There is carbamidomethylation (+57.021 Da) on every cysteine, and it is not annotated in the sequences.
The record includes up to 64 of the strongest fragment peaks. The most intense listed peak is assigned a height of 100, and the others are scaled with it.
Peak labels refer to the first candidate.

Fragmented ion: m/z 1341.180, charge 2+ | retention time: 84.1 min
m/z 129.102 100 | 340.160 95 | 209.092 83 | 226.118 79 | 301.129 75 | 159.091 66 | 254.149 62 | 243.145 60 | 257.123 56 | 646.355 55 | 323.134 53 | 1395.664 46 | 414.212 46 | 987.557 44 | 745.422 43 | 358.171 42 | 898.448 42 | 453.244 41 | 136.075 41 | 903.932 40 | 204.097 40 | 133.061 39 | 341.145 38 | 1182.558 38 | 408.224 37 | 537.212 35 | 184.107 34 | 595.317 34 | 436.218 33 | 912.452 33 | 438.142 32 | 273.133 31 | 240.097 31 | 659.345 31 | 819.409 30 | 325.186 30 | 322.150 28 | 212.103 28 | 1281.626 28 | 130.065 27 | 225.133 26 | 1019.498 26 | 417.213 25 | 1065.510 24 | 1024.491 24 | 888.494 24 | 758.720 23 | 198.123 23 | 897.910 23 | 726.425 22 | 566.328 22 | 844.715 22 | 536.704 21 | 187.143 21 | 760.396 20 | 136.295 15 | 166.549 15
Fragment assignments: 133.06 = y1 | 204.10 = y2 | 243.15 = b2 | 659.35 = b6 | 760.40 = b7 | 888.49 = b8 | 987.56 = b9 | 819.41 = b14++ | 912.45 = b15++ | 257.12 = y3-H2O | 225.13 = b2-H2O | 226.12 = b2-NH3 | 903.93 = b15-NH3++ | 1024.49 = b17-NH3++ | 254.15 = int. PGV | 340.16 = int. QQT-H2O | 358.17 = int. QQT | 414.21 = int. NWI | 417.21 = int. PGVY | 438.14 = int. CNY | 537.21 = int. VCNY | 646.36 = int. PGVYTK | 136.08 = imm(Y) | 159.09 = imm(W)
Assignment: NKPGVYTKVCNYVNWIQQTIAAN
Conf.: strong, 90%
Modifications: only the fixed ones; Molecular formula: C120H185N33O35S; Monoisotopic mass: 2680.3432 Da; Bonds covered: 9 of 22; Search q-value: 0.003; Protein match: Trypsin (P00761)

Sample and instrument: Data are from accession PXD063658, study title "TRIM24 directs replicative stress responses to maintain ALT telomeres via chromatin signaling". Species: Homo sapiens. Biotin labelling overnight in living cells, lysis, streptavidin bead pull-down, on-bead trypsin digestion, C18 cleanup; nanoLC on 50 cm PepMap C18 over 95 min, Orbitrap Fusion Lumos, data-dependent HCD. Recorded for this sample: material: cells; extract: streptavidin pull-down of biotinylated proteins. The peptides result from digestion with trypsin. Note that the data were acquired on Orbitrap Fusion Lumos with HCD fragmentation.